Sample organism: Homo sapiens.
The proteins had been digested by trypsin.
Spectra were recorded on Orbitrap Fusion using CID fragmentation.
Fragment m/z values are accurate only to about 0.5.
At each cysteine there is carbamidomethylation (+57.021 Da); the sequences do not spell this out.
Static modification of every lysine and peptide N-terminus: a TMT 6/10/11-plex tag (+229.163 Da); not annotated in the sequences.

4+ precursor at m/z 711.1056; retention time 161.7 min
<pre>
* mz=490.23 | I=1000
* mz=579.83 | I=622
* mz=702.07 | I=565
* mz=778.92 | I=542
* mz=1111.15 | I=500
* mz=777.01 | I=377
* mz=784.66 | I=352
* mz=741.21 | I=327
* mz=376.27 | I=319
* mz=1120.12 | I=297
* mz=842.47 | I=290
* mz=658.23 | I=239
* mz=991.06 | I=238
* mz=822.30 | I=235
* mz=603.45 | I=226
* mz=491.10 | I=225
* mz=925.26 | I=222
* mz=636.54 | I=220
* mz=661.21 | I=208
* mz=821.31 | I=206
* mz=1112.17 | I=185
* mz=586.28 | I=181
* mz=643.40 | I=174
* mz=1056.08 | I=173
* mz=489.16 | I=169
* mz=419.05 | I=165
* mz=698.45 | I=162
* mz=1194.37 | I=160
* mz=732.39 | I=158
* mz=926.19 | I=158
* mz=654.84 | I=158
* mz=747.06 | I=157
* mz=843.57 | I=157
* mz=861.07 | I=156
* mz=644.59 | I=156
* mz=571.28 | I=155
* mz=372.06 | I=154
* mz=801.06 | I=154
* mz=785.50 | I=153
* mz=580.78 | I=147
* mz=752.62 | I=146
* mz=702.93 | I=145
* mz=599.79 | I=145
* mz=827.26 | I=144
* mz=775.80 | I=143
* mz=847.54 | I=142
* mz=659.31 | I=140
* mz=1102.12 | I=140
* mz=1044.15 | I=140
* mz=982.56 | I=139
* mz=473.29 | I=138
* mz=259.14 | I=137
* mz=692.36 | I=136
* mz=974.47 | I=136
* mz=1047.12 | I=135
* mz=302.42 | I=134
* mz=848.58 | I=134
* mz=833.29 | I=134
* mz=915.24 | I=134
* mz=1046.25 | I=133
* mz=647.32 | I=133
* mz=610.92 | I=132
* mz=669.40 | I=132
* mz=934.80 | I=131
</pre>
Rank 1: IVDTPCNEMNTDTFLEEINK, probability 0.99
PTMs: only the fixed ones
Chemical formula: C116[13C]8H199N27[15N]2O42S2
Theoretical neutral mass: 2840.3978 Da
Backbone bonds with an ion: 14 of 19
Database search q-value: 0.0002
Species: Homo sapiens
Order not shown by the fragments: I1-T4, N7-E8, D12-T13
Interpreted peaks:
376.27: y1
473.29: y2-NH3
490.23: y2
491.10: y2 M+1
579.83: b8++
603.45: y3
658.23: b4
669.40: y9++
702.07: b10++
732.39: y4
777.01: y11++
842.47: y12++
861.07: b13++
915.24: b6
974.47: y6
991.06: b15++
1044.15: y15++
1111.15: b17-H2O++
1120.12: b17++